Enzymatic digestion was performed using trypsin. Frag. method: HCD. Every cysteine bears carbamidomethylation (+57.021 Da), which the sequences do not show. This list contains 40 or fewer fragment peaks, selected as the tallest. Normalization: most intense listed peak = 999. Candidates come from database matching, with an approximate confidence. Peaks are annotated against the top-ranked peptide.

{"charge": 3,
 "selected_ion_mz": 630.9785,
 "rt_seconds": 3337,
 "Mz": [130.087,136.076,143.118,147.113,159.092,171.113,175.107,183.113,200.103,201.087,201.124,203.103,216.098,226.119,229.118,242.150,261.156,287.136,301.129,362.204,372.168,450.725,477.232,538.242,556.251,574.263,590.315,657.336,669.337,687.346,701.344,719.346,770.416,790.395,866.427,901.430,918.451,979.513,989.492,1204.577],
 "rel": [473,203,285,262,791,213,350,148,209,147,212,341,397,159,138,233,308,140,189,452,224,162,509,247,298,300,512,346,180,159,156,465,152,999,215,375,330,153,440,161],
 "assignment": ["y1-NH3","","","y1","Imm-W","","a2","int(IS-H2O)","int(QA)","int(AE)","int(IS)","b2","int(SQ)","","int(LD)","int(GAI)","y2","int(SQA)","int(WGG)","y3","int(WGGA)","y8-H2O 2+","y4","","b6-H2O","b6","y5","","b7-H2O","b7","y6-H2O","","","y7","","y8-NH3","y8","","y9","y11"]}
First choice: TTWGGAISQAQAELDTNK
ID confidence: firm, 99%
Also possible: none found
Mods: none | Chemical formula: C80H127N23O30 | Precursor mass error: +0.9 ppm | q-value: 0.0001 | Precursor neutral mass: 1889.914 Da | Order taken from the database: W3-A6, S8-Q9, A12-E13